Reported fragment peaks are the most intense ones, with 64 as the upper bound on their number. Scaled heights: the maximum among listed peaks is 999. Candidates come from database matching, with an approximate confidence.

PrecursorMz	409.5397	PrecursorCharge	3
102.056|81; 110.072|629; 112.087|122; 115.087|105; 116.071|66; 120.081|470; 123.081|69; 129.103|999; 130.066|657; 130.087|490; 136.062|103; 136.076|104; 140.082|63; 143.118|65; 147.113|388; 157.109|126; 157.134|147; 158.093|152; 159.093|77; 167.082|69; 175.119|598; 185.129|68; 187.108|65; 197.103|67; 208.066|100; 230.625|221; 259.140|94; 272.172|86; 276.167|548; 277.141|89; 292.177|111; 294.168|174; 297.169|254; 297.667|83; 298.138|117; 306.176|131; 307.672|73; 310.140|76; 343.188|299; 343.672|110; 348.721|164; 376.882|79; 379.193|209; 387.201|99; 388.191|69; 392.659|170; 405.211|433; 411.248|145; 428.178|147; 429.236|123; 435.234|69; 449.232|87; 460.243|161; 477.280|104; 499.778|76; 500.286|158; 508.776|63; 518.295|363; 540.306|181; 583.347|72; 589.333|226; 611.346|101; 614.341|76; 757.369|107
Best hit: RWS(+79.97)KALETR
Estimated probability: 99%
PTMs: phosphorylation on S3; Elemental formula: C50H84N17O17P; Intensity explained: 33%; Protein: Uncharacterized protein (NCU04268, Q1K7I0); Precursor neutral mass: 1225.597 Da; Residues whose order the peaks leave open: R1-W2, S3-K4
Fragment assignments: 175.119 y1, 276.167 y2, 405.211 y3, 518.295 y4, 589.333 y5, 343.188 b2, 157.109 y1-H2O, 158.093 y1-NH3, 259.140 y2-NH3, 387.201 y3-H2O, 500.286 y4-H2O, 540.306 b4-H3PO4, 611.346 b5-H3PO4, 306.176 b5-H3PO4++, 376.882 p-H3PO4+++, 102.056 Imm-E, 112.087 Imm-R-NH3, 159.093 Imm-W

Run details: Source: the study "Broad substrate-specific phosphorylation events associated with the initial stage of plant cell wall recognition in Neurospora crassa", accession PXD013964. The sample material stems from Neurospora crassa. Sample details: strain: FGSC 2489; genotype: wild type; medium: Vogel's salts, pre-grown on 2% sucrose; treatment: D-galacturonic acid + L-rhamnose; dose: 1 mM each; time: 2 minute; extract: IMAC phosphopeptide enrichment. Proteins were subjected to digestion with trypsin. Acquisition instrument: Q Exactive.